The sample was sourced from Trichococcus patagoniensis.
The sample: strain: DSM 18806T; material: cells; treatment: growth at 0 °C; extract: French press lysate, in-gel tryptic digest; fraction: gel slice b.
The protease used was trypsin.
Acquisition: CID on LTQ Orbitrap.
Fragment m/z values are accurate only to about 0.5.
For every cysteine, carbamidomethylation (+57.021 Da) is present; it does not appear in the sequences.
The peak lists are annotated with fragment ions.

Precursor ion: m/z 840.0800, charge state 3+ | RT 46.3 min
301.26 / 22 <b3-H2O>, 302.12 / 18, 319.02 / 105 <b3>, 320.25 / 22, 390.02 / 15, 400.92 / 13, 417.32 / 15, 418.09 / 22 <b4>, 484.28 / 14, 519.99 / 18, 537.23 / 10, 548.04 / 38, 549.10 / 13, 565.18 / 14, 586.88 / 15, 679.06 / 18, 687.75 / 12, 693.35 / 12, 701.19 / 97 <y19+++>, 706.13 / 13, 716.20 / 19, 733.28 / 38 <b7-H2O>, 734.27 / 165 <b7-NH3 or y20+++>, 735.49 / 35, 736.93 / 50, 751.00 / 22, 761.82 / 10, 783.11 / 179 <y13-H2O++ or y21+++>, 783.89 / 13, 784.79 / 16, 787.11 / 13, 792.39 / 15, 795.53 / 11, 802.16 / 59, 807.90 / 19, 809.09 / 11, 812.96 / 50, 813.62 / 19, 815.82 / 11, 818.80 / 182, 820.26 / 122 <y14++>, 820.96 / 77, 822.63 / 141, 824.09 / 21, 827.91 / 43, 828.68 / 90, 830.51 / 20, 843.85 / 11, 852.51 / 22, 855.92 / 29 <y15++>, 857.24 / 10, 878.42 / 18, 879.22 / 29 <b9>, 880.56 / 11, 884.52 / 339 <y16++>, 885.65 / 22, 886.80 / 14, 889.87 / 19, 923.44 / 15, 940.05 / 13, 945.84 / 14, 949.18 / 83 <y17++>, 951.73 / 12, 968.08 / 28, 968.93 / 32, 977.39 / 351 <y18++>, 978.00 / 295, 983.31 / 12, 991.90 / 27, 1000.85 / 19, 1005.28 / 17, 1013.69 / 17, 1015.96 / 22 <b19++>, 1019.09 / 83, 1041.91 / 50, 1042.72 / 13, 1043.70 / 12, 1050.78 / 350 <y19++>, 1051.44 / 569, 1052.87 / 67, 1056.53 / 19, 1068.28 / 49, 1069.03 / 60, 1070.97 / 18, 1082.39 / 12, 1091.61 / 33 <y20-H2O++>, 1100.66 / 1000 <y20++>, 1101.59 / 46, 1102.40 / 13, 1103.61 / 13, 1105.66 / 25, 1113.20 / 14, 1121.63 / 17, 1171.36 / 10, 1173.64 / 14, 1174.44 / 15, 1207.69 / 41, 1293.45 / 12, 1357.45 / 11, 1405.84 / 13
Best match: NGFVM(ox)GEGAGILM(ox)LENLDHALER (prob. 0.99)
Modified residues: oxidation on M5 and oxidation on M13 | Calculated monoisotopic mass: 2517.1992 Da | Share of listed intensity explained: 50% | Backbone bonds with an ion: 8 of 22 | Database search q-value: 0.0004 | Protein match: 3-oxoacyl-[acyl-carrier-protein] synthase 2 (C8U37_10974, A0A2T5IKG9) | Organism: Trichococcus patagoniensis | Order not shown by the fragments: N1-F3, G10-H19, A20-R23